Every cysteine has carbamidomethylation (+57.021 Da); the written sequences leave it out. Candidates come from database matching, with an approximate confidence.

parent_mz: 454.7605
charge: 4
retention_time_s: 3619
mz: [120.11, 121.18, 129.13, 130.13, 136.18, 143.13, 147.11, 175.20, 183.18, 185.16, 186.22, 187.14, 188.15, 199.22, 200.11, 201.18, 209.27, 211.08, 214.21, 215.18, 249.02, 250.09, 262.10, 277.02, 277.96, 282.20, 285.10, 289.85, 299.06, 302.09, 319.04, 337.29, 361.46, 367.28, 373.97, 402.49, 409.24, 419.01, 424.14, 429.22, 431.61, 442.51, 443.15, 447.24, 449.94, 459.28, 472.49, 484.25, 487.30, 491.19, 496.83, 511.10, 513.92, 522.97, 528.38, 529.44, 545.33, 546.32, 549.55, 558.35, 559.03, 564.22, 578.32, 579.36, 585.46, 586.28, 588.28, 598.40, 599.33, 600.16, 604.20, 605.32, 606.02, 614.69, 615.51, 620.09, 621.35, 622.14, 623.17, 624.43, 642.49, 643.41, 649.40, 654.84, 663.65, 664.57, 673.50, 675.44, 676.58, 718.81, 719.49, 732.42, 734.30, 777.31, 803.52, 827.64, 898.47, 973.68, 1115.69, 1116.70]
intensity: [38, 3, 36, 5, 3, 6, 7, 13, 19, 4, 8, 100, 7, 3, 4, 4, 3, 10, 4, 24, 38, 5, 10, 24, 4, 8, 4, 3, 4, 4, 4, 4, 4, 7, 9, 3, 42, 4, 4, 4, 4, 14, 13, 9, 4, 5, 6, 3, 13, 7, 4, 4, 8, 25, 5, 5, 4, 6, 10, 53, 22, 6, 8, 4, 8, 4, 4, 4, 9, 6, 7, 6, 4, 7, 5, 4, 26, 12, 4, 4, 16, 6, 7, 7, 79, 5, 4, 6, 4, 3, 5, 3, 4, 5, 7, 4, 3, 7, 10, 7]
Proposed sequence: TIFEPIAAGLKEVGKDK (confidence 99%)
Calculated monoisotopic mass: 1815.0142 Da | Precursor mass error: -0.7 ppm | Bond coverage: 12 of 16 | Neutral mass: 1815.013 Da | Order not fixed by the main ion series: T1-I2, F3-E4, G9-L10, G14-K15
Peak labels: 120.11 -> immonium F, 129.13 -> y1-H2O, 147.11 -> y1, 187.14 -> a2, 215.18 -> b2, 262.10 -> y2, 447.24 -> y4, 487.30 -> y9^2+, 491.19 -> b4, 522.97 -> y10^2+, 546.32 -> y5, 549.55 -> y11-H2O^2+, 558.35 -> y11^2+, 588.28 -> b5, 663.65 -> y13^2+, 675.44 -> y6, 676.58 -> y6 M+1, 803.52 -> y7, 973.68 -> y9, 1115.69 -> y11, 1116.70 -> y11 M+1

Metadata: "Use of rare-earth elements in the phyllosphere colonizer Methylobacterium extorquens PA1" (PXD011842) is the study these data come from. The analysed material came from Methylorubrum extorquens PA1. The sample: strain: PA1; material: bacterial cells. The digesting enzyme was trypsin. Instrument: Orbitrap Fusion, HCD. The fragment scans are low resolution (about ±0.5 m/z).